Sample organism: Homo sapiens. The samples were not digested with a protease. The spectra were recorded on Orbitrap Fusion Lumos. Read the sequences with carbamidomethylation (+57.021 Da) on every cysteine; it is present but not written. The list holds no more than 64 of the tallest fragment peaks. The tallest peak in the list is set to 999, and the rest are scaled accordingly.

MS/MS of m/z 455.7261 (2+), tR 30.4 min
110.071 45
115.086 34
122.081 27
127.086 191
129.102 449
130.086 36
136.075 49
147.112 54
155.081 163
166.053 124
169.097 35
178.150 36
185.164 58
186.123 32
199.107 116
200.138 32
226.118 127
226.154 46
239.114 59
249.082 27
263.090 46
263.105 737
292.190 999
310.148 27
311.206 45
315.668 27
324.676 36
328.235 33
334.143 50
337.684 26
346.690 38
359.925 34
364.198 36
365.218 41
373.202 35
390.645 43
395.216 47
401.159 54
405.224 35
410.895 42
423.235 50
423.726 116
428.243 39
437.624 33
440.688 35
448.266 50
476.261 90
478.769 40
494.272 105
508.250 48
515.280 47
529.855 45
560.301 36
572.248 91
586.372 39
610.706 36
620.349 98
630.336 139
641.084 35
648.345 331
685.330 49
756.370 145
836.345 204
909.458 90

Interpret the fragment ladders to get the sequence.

A precursor at m/z 455.7261 with charge 2+ means a neutral mass of 909.438 Da.

Start at 19.018 (water plus a proton) and follow the y series from the C-terminus:
y1 166.053: +147.035 = M(+15.99)
y2 263.105: +97.052 = P
y3 334.143: +71.038 = A
y5 572.248: +238.105 = possibly H + T (order not shown)
y6 685.330: +113.082 = L/I
y7 756.370: +71.040 = A
The gap from the last y ion to the whole peptide (MH+) is 154.07, which corresponds to possibly G + P (order not shown)

Reading from the N-terminal end, the b series starts at a proton (1.007):
b2 155.081: +154.074 = possibly G + P (order not shown)
b3 226.118: +71.037 = A
b5 476.261: +250.143 = possibly H + L/I (order not shown)
b7 648.345: +172.084 = possibly A + T (order not shown)
End of the b ladder to MH+ - H2O: 244.09 = possibly D + E, or M(+15.99) + P (order not shown)

The complement of y 572.248 lies 137.06 from b 476.261: H
The complement of y 334.143 lies 101.05 from b 476.261: T

Reading, N- to C-terminus: [154.074 Da]ALHTAPM[+15.9949] (unresolved stretches are given as masses). Leu and Ile weigh the same, so both are written L.

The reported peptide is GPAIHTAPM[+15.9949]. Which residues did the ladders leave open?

GP weighs 154.074, for the gap of 154.074.
Calculated mass 909.438 Da; observed 909.438 Da.

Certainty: 0.99
Fragment annotation: 110.071 = Imm-H | 127.086 = a2+ | 155.081 = b2+ | 166.053 = y1+ | 199.107 = y2-CH4SO+ | 226.118 = b3+ | 263.105 = y2+ | 310.148 = internal HTA | 315.668 = b7-H2O++ | 324.676 = b7++ | 334.143 = y3+ | 364.198 = b8-H2O++ | 373.202 = b8++ | 423.235 = internal AIHT | 423.726 = p-CH4SO++ | 448.266 = a5+ | 476.261 = b5+ | 508.250 = y5-CH4SO+ | 572.248 = y5+ | 620.349 = a7+ | 630.336 = b7-H2O+ | 648.345 = b7+ | 685.330 = y6+ | 756.370 = y7+